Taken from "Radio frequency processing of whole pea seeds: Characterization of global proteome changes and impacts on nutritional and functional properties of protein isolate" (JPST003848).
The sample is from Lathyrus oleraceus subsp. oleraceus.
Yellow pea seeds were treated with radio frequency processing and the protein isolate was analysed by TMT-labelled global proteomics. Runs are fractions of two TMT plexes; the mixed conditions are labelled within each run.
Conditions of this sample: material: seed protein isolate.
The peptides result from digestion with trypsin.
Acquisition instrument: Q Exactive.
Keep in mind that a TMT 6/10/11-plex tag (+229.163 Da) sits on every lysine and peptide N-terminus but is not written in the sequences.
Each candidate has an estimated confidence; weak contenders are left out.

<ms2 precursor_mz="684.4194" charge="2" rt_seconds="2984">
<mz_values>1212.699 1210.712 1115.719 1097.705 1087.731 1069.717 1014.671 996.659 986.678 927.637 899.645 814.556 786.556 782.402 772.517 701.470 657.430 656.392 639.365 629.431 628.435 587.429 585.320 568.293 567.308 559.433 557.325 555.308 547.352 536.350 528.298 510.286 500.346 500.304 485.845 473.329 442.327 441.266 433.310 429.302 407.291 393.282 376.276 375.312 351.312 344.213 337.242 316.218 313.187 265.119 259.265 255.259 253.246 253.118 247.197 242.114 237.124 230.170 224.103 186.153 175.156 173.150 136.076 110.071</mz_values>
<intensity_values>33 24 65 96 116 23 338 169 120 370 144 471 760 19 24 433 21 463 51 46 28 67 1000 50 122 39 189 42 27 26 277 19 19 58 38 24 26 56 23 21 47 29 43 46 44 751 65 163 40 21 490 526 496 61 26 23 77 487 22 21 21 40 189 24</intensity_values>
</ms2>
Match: KNILSTYA
Chance of being right: 98%
PTMs: only the fixed ones | Molecular formula: C57[13C]8H108N12[15N]2O17 | Theoretical neutral mass: 1366.8226 Da | Error: +1.2 ppm | Explained intensity: 40% | Backbone bonds with an ion: 6 of 7 | From protein: protein disulfide-isomerase (KIW84_064444, A0A9D4WBQ9) | Protein positions: 355-362 | Protein's organism: Pisum sativum | Precursor neutral mass: 1366.824 Da | Order not fixed by the main ion series: Y7-A8
Ions assigned:
786.556	a3
230.170	cleaved tag
814.556	b3
701.470	b2
927.637	b4
1014.671	b5
136.076	immonium Y
996.659	b5-H2O
899.645	a4
986.678	a5
1087.731	a6
1097.705	b6-H2O
587.429	b1
1115.719	b6
253.118	y2
559.433	a1